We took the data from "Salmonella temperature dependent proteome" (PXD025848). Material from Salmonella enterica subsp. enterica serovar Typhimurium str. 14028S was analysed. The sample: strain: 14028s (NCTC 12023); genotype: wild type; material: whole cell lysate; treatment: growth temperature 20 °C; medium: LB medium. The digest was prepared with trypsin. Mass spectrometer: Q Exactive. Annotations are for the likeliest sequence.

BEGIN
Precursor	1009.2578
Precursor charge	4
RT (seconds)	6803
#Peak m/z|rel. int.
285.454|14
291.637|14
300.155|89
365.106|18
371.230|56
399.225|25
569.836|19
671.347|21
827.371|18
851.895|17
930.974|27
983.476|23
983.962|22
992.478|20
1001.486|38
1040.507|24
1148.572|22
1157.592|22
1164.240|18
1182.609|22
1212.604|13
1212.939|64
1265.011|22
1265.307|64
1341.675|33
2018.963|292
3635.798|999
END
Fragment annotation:
3635.798 y33
300.155 b3
371.230 a4
1341.675 y12
399.225 b4
983.476 y18++
1157.592 y10
671.347 y12++
1212.604 y33+++
Sequences that fit:
  IEGVPESNVSRDLFEGLLISDVEGHPSPGVAEKWENK	0.60